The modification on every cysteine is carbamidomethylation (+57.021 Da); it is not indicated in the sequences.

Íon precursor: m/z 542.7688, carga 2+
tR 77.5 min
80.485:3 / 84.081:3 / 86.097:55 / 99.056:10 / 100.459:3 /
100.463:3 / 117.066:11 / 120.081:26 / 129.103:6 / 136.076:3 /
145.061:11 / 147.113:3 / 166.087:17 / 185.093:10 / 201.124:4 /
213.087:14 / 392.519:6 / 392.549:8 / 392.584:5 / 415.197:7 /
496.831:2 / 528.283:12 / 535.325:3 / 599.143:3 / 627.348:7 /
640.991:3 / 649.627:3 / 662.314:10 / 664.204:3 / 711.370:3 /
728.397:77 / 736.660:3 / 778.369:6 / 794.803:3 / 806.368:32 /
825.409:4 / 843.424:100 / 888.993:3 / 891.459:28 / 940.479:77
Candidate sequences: unknown
Precursor neutral mass: 1083.523 Da

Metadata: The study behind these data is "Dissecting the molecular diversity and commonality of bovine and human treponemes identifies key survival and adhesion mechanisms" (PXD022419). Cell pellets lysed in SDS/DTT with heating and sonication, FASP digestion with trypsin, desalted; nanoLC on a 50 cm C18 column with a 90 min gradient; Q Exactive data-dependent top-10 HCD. Conditions of this sample: organism: Treponema phagedenis; material: cell pellet. Proteins were proteolysed with trypsin. MS used: Q Exactive.